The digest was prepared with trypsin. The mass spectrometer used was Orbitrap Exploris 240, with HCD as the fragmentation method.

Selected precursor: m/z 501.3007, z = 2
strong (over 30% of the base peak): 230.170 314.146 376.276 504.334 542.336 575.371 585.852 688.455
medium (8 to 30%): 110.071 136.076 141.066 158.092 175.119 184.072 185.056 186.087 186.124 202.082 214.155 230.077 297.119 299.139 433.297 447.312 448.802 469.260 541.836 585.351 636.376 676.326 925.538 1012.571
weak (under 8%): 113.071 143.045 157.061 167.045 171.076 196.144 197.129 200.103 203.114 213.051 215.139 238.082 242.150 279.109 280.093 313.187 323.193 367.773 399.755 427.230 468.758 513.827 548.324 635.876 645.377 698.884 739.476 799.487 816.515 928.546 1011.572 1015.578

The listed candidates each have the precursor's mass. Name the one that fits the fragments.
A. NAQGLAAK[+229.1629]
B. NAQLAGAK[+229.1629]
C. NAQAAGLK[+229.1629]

The answer is B. b and y ions with a match: 6 for A, 9 for B and 5 for C.

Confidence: 99%
Matched peaks: [(575.371, "y4"), (504.334, "y3"), (314.146, "b3"), (688.455, "y5"), (230.170, "cleaved tag"), (376.276, "y1"), (158.092, "a2"), (447.312, "y2"), (186.087, "b2"), (297.119, "b3-NH3"), (214.155, "int. QL-CO"), (200.103, "int. AQ"), (427.230, "b4"), (799.487, "y6-NH3"), (242.150, "int. QL"), (816.515, "y6"), (313.187, "int. AQL")]